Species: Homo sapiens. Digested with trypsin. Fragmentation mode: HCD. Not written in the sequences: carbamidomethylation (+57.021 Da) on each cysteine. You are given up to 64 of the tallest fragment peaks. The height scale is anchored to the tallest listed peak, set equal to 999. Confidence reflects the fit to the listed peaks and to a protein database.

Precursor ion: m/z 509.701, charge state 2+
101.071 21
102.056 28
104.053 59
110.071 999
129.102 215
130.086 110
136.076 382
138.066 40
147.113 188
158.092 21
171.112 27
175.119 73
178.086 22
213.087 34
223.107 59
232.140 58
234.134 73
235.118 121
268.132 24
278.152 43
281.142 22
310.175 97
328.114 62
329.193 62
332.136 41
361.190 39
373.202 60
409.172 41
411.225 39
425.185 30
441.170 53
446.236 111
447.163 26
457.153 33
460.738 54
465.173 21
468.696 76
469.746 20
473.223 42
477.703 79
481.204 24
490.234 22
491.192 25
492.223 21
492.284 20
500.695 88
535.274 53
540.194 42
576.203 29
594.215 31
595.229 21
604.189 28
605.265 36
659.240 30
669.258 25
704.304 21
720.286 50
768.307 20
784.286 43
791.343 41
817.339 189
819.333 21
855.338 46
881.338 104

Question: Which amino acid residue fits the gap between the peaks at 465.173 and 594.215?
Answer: The gap is 129.042, which matches glutamate (E), residue mass 129.043.

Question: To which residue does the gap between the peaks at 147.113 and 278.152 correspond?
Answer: Gap of 131.039 observed, consistent with residue mass 131.040 for methionine (M).

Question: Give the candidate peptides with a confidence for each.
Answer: HPDDEM[Oxidation]MK
Assignment confidence: 0.95
Other candidates: none close

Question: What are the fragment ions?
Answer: imm E (102.056); imm M (104.053); imm H (110.071); y1-H2O (129.102); y1-NH3 (130.086); y1 (147.113); internal PD (213.087); b2 (235.118); y2 (278.152); internal PDD (328.114); b3-H2O (332.136); y3-CH4SO (361.190); y7-CH4SO 2+ (409.172); y3 (425.185); y7 2+ (441.170); b4-H2O (447.163); internal PDDE (457.153); b4 (465.173); parent-CH4SO 2+ (477.703); y4-CH4SO (490.234); parent-H2O 2+ (500.695); b5-H2O (576.203); b5 (594.215); internal PDDEM[Oxidation] (604.189); y5 (669.258); y6-CH4SO (720.286); y6 (784.286); y7-CH4SO (817.339); y7 (881.338)

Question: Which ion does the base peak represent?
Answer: The ion at m/z 110.071 is imm H, corresponding to the immonium ion of histidine.

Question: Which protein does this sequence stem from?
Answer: Cartilage-associated protein (CRTAP, O75718), residues 175 to 182.

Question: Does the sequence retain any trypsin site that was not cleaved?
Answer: No, none.

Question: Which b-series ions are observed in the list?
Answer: b2, b4 and b5.